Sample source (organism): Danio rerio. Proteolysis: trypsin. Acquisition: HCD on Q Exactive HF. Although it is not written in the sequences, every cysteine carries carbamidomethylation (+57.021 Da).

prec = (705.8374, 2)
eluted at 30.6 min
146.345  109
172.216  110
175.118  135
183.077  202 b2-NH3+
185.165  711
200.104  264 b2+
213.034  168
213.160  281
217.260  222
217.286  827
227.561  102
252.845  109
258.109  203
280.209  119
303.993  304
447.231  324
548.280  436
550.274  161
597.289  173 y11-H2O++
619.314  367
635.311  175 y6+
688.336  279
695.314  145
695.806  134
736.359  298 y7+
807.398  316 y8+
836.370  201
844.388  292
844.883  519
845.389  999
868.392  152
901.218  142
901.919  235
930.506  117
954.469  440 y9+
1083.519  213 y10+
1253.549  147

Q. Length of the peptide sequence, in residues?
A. The peptide is 13 residues long.

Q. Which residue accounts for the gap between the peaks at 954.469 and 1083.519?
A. The step is 129.050; glutamate (E) has residue mass 129.043 and matches it.

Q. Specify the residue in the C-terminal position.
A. Residue: lysine (K).

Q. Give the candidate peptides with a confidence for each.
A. AQQEFATGVM[+15.9949]ANK
Assignment confidence: 0.99

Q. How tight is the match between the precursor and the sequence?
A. Taking 705.8377 as the calculated m/z, the error equals -0.5 ppm.

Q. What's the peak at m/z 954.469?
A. m/z 954.469 is identified as y9+, representing the last 9 residues (FATGVMANK), charge 1+.

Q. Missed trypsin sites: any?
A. Missed cleavages: none.

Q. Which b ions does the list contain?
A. b2.